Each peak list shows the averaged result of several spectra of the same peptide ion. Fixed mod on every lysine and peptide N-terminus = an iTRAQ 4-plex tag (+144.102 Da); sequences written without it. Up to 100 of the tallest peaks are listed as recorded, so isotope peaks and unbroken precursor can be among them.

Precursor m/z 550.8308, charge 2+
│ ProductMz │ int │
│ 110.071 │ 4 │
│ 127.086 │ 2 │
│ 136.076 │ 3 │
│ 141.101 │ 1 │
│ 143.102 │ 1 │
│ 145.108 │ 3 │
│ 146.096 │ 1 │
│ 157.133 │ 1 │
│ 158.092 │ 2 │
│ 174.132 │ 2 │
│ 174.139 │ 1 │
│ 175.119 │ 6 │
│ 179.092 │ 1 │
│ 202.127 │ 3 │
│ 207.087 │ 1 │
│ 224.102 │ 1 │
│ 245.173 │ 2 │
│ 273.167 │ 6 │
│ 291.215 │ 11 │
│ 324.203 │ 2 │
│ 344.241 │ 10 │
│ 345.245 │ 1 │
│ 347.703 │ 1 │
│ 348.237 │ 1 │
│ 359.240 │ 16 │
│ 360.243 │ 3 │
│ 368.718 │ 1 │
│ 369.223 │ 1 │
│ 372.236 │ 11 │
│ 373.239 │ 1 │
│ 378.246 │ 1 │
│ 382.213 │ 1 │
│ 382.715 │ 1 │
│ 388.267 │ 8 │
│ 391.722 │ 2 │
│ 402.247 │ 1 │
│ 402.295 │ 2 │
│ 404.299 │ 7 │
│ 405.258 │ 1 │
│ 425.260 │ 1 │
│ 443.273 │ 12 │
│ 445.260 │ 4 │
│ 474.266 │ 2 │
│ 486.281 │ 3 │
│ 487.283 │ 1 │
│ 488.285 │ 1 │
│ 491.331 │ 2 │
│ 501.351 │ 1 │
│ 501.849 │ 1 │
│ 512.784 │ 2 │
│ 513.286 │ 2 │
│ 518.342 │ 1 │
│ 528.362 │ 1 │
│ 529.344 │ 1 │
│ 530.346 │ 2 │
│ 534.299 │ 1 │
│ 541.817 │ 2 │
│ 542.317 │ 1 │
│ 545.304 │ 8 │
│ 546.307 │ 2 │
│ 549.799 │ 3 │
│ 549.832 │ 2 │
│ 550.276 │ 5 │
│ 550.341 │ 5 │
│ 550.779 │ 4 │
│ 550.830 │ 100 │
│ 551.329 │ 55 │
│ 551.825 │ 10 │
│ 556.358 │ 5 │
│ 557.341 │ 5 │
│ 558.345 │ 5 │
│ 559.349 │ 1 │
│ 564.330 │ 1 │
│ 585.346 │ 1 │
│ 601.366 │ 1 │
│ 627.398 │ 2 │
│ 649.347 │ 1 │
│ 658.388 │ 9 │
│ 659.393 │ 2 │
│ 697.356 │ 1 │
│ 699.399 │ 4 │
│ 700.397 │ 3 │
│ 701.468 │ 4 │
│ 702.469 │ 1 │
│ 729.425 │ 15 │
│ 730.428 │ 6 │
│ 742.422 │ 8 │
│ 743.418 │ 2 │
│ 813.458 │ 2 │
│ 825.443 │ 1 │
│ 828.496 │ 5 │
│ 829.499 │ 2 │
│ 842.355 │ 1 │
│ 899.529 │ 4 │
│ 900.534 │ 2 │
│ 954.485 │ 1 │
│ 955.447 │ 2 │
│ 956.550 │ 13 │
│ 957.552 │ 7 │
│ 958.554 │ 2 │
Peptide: GAVAIADAIR [0.99]
Modifications: only the fixed ones; Chemical formula: C45[13C]3H85N14[15N]O14; Explained intensity: 66%
Assignments:
145.108: cleaved tag
158.092: y1-NH3
175.119: y1
245.173: a2
273.167: b2
344.241: a3
345.245: a3 iso1
359.240: y3
360.243: y3 iso1
372.236: b3
373.239: b3 iso1
425.260: b4-H2O
443.273: b4
474.266: y4
528.362: a5
545.304: y5
546.307: y5 iso1
550.830: p++
551.329: p++ iso1
551.825: p++ iso2
556.358: b5
627.398: b6
658.388: y6
659.393: y6 iso1
729.425: y7
730.428: y7 iso1
742.422: b7
743.418: b7 iso1
813.458: b8
828.496: y8
829.499: y8 iso1
899.529: y9
900.534: y9 iso1

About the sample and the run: The sample material stems from Plasmodium falciparum. For these spectra the fragmentation method was HCD.